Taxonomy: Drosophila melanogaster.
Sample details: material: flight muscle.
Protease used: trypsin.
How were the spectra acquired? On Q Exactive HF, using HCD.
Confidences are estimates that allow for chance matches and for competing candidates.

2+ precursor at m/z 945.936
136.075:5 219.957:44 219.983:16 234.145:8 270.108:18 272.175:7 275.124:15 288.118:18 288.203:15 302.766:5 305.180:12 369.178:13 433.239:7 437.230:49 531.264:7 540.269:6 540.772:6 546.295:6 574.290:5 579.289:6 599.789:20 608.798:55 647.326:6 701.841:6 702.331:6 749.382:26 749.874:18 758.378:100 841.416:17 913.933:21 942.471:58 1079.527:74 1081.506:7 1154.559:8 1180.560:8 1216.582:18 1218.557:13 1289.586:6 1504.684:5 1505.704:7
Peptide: DATVSQAGDHVVM[+15.9949]MGAASK
Posterior probability: 0.55
Could also be: DATVSQAGDHVVMM[+15.9949]GAASK (0.40)
Peak identities under the best match:
y2 234.145
y3 305.180
y5 433.239
y12 1218.557
y13 1289.586
y15 1504.684
b3 288.118
b11 1081.506
b12 1180.560
y12-CH4SO 1154.559
b3-H2O 270.108
b4-H2O 369.178
precursor-CH4SO 2+ 913.933